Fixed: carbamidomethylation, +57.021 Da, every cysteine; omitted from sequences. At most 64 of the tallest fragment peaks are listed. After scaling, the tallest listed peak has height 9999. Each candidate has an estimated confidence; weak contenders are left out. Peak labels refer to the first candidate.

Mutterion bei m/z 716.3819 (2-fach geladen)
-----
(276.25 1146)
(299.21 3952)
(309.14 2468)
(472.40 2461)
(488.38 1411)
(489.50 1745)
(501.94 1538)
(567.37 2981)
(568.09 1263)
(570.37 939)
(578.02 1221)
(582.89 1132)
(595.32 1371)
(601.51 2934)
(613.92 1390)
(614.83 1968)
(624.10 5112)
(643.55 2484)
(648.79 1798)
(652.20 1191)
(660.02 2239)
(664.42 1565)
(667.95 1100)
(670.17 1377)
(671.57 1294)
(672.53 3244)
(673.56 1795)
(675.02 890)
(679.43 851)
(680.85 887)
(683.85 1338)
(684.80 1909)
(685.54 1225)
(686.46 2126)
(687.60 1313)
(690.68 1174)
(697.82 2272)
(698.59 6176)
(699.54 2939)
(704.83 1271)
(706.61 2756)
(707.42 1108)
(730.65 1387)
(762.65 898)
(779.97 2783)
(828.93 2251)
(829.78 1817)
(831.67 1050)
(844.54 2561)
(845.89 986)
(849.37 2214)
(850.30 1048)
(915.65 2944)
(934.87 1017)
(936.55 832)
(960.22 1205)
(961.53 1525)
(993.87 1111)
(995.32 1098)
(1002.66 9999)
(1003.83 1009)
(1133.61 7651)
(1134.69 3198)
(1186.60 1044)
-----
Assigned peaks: 472.40 = y4; 601.51 = y5; 844.54 = y7; 915.65 = y8; 1002.66 = y9; 501.94 = y9²⁺; 1133.61 = y10; 567.37 = y10²⁺; 624.10 = y11²⁺; 299.21 = b3; 1186.60 = b11; 570.37 = b6-H2O; 1003.83 = y9+i; 1134.69 = y10+i
Call: NAIMSAKDEIIAR
Probability: 0.99
Mods: none
Monoisotopic mass: 1430.7551 Da
Precursor error: -4.1 ppm
Bonds covered: 8 of 12
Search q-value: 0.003
Residues whose order the peaks leave open: N1-A2, K7-D8, A12-R13

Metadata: Conditions of this sample: organism: Thraustochytrium sp; strain: ATCC 26185; material: cells; treatment: NaCl 0 g/L. Cleavage enzyme: trypsin. For these spectra the fragmentation method was CID. MS2 resolution: low (0.5 m/z tolerance).